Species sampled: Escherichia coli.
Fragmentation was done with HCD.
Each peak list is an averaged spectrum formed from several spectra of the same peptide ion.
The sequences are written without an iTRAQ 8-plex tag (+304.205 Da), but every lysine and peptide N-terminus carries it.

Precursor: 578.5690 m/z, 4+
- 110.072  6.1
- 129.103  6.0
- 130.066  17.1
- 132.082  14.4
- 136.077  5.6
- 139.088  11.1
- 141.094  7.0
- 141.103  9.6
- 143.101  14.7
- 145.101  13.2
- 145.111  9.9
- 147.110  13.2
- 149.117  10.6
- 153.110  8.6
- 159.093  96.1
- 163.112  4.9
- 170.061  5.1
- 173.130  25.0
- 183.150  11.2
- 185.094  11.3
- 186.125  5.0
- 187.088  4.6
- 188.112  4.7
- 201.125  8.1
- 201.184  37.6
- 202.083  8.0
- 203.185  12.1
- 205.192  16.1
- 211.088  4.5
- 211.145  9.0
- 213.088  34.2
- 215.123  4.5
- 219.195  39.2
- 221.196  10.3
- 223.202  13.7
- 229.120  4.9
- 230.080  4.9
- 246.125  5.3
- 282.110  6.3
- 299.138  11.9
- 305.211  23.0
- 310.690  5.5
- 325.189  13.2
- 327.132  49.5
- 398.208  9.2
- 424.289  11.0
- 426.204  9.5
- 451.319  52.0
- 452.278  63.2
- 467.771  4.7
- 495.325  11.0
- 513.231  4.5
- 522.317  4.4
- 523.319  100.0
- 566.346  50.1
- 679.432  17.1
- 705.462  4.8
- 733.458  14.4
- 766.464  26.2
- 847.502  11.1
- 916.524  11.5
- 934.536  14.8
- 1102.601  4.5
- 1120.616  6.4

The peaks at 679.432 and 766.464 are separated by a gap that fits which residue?
The interval measures 87.032 and matches serine (S), residue mass 87.032.

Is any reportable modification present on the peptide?
Nope.

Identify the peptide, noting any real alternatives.
FAPLNSWPDNVSLDK (99%)

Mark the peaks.
523.319 (b(2)), 159.093 (immonium W), 452.278 (b(1)), 451.319 (y(1)), 566.346 (y(2)), 327.132 (internal-PDN), 213.088 (internal-PD), 766.464 (y(4)), 173.130 (internal-SL-CO), 305.211 (cleaved tag), 679.432 (y(3)), 934.536 (b(6)), 733.458 (b(4)), 325.189 (internal-PLN), 916.524 (b(6)-H2O), 185.094 (internal-PD-CO), 183.150 (internal-PL-CO), 847.502 (b(5)), 424.289 (a(1)), 495.325 (a(2)), 426.204 (internal-PDNV), 211.145 (internal-PL), 201.125 (internal-SL), 202.083 (internal-NS), 1120.616 (b(7)), 229.120 (internal-LD), 230.080 (internal-DN), 705.462 (a(4)), 513.231 (internal-PDNVS), 1102.601 (b(7)-H2O)

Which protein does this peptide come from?
Catalase-peroxidase (katG, P13029), residues 127 to 141.

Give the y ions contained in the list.
y1, y2, y3 and y4.

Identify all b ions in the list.
b1, b2, b4, b5, b6 and b7.